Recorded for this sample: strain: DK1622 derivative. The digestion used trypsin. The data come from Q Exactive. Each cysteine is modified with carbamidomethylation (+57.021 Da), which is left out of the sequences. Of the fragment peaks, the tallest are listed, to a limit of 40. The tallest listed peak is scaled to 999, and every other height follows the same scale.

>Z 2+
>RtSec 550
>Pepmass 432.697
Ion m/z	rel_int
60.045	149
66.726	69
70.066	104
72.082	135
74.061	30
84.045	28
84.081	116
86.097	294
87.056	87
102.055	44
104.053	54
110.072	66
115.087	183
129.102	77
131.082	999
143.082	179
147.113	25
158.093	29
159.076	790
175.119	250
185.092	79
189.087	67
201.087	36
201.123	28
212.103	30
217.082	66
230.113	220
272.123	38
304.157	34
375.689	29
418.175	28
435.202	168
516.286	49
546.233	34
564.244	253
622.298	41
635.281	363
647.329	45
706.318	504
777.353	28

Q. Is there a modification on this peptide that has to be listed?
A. Negative.

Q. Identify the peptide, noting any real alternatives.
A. SAAAEMER
Reliability: very high

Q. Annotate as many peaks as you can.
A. {"y1+": 175.119, "y3+": 435.202, "y4+": 564.244, "y5+": 635.281, "y6+": 706.318, "y7+": 777.353, "b2+": 159.076, "b3+": 230.113, "y1-NH3+": 158.093, "y3-NH3+": 418.175, "y4-H2O+": 546.233, "b3-H2O+": 212.103, "a1+": 60.045, "a2+": 131.082, "internal AA-CO": 115.087, "internal AA": 143.082, "internal AE": 201.087, "internal AAE": 272.123, "immonium E-H2O": 84.045, "immonium E": 102.055, "immonium M": 104.053}

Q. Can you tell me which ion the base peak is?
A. m/z 131.082 is identified as a2+, representing the first 2 residues (SA), charge 1+, minus CO.